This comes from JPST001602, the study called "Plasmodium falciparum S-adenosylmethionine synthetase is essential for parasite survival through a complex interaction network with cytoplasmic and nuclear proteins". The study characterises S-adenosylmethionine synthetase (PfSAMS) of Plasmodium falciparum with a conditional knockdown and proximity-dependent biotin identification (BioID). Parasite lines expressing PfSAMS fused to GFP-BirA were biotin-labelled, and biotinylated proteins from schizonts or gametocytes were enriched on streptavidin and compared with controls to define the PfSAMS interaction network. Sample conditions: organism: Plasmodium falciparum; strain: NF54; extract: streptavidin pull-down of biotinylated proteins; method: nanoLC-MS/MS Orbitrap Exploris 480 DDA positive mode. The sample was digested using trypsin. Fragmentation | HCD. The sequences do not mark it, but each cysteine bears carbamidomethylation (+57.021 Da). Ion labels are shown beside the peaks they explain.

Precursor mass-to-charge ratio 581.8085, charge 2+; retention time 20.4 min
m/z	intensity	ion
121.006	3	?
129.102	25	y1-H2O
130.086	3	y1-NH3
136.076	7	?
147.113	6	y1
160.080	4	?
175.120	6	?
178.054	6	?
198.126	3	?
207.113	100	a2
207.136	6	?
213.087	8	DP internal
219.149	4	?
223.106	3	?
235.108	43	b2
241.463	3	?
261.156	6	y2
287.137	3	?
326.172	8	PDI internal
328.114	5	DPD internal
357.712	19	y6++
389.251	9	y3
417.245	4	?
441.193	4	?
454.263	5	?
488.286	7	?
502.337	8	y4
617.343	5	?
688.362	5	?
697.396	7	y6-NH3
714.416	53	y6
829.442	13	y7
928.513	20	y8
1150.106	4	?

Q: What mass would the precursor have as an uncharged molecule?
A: M = (m/z − 1.00728) × 2 = 1161.602 Da.

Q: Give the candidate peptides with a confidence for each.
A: SFVDPDIKNK
Certainty: firm, 99%

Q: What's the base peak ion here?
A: The peak at m/z 207.113 is a2: the first 2 residues (SF), charge 1+, minus CO.

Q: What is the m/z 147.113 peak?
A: You are looking at y1 at m/z 147.113, which corresponds to the last residue (K), charge 1+.